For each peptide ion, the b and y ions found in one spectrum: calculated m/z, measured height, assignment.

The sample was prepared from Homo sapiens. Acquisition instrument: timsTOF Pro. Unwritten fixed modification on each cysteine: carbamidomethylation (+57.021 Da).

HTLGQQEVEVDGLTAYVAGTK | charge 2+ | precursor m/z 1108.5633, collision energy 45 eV
[
  [248.160:100] (y2)
  [305.182:33] (y3)
  [376.219:44] (y4)
  [475.287:29] (y5)
  [638.351:38] (y6)
  [665.337:35] (b6)
  [794.379:41] (b7)
  [810.436:15] (y8)
  [893.448:17] (b8)
  [980.541:9] (y10)
  [1022.490:19] (b9)
  [1095.568:7] (y11)
  [1121.559:8] (b10)
  [1236.585:16] (b11)
  [1422.747:15] (y14)
]

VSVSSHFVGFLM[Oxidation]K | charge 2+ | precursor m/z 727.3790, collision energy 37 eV
[
  [294.148:100] (y2)
  [373.208:53] (b4)
  [407.232:45] (y3)
  [554.301:54] (y4)
  [597.299:60] (b6)
  [611.322:60] (y5)
  [710.391:55] (y6)
  [744.367:66] (b7)
  [843.436:10] (b8)
  [857.459:33] (y7)
  [900.457:40] (b9)
  [994.518:44] (y8)
  [1047.526:66] (b10)
  [1081.550:42] (y9)
  [1160.610:79] (b11)
  [1168.582:41] (y10)
]

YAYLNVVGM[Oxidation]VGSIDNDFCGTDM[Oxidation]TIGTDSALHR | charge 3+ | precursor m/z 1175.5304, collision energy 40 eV
[
  [312.178:55] (y2)
  [398.171:58] (b3)
  [425.262:34] (y3)
  [496.299:9] (y4)
  [511.255:24] (b4)
  [583.331:44] (y5)
  [609.301:100] (y11^2)
  [625.298:46] (b5)
  [698.358:19] (y6)
  [724.366:69] (b6)
  [745.849:53] (y14^2)
  [823.435:55] (b7)
  [825.864:37] (y15^2)
  [856.427:19] (y8)
  [880.456:31] (b8)
  [1027.492:46] (b9)
  [1071.447:32] (y19^2)
  [1126.560:32] (b10)
  [1127.989:54] (y20^2)
  [1171.505:17] (y21^2)
  [1183.582:11] (b11)
  [1200.016:41] (y22^2)
  [1249.550:57] (y23^2)
  [1270.614:25] (b12)
  [1323.068:33] (y24^2)
  [1351.578:36] (y25^2)
  [1401.112:37] (y26^2)
  [1450.647:47] (y27^2)
  [1507.668:25] (y28^2)
  [1564.210:78] (y29^2)
  [1681.260:62] (y31^2)
]

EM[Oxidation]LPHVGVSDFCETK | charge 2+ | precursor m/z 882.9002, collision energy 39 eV
[
  [277.085:64] (b2)
  [377.203:100] (y3)
  [537.234:38] (y4)
  [684.302:47] (y5)
  [780.371:52] (b7)
  [799.329:30] (y6)
  [886.361:12] (y7)
  [985.430:67] (y8)
  [1042.451:57] (y9)
  [1081.498:20] (b10)
  [1228.567:66] (b11)
  [1375.631:41] (y12)
]

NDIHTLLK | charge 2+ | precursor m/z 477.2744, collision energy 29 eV
[
  [343.161:77] (b3)
  [373.281:47] (y3)
  [474.329:79] (y4)
  [480.220:56] (b4)
  [581.268:35] (b5)
  [611.388:100] (y5)
  [694.352:76] (b6)
  [724.472:57] (y6)
  [807.436:73] (b7)
  [839.499:33] (y7)
]

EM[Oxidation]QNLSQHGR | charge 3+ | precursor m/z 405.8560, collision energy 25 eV
[
  [232.140:100] (y2)
  [349.191:86] (y6^2)
  [369.199:69] (y3)
  [470.241:54] (y8^2)
  [497.258:75] (y4)
  [584.290:74] (y5)
  [697.374:67] (y6)
]

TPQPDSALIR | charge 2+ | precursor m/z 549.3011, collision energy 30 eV
[
  [199.108:7] (b2)
  [288.203:8] (y2)
  [327.166:14] (b3)
  [401.287:8] (y3)
  [472.324:17] (y4)
  [539.246:5] (b5)
  [559.356:34] (y5)
  [674.383:8] (y6)
  [771.436:100] (y7)
  [810.399:9] (b8)
  [899.495:8] (y8)
  [923.483:8] (b9)
  [996.547:2] (y9)
]

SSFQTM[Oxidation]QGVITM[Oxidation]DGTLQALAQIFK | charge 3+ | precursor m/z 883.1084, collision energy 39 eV
[
  [322.140:63] (b3)
  [407.265:22] (y3)
  [450.198:44] (b4)
  [535.324:37] (y4)
  [606.361:63] (y5)
  [652.864:100] (y12^2)
  [698.281:18] (b6)
  [719.445:54] (y6)
  [776.906:80] (y14^2)
  [790.482:98] (y7)
  [833.448:46] (y15^2)
  [883.361:54] (b8)
  [918.541:19] (y8)
  [975.522:39] (y18^2)
  [982.430:45] (b9)
  [1031.625:46] (y9)
  [1095.514:10] (b10)
  [1304.721:94] (y12)
  [1458.624:37] (b13)
]

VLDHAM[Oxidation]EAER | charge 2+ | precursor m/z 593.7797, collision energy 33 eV
[
  [328.187:78] (b3)
  [375.199:44] (y3)
  [465.246:35] (b4)
  [504.241:45] (y4)
  [536.283:100] (b5)
  [651.277:27] (y5)
  [722.314:26] (y6)
  [812.361:21] (b7)
  [859.373:41] (y7)
  [883.398:40] (b8)
  [974.400:11] (y8)
  [1012.440:10] (b9)
]